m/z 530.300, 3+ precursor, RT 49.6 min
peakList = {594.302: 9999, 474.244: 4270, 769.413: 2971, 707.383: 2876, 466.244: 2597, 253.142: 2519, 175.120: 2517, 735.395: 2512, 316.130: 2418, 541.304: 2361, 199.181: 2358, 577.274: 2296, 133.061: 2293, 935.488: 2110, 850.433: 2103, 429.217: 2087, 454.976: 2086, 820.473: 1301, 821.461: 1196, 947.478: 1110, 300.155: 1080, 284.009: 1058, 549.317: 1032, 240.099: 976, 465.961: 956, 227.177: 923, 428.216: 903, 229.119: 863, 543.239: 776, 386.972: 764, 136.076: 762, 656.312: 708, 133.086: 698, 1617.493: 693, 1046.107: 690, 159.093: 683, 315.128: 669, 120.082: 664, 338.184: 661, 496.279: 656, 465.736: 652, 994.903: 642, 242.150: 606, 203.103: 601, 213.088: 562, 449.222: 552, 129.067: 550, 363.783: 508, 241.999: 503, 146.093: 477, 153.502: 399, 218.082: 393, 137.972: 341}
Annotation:
y1 175.120
y2 338.184
y3 466.244
y4 594.302
y5 707.383
y6 820.473
b2 227.177
b5 541.304
b7 769.413
y4-NH3 577.274
a2 199.181
internal ID 229.119
internal QI 242.150
internal LGE 300.155
internal LGEQ 428.216
immonium Y 136.076
Proposed sequence: ILGEQIDLLQQYR (0.99)
Molecular formula: C71H117N19O22; Theoretical neutral mass: 1587.8621 Da; Bond coverage: 8 of 12; Protein: Structural maintenance of chromosomes flexible hinge domain-containing protein 1 (SMCHD1, A6NHR9); Location: 1901-1913; Precursor neutral mass: 1587.878 Da; Residues the ladder does not order: G3-Q5, I6-D7

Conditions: Source species: Homo sapiens. Fragmentation technique: HCD.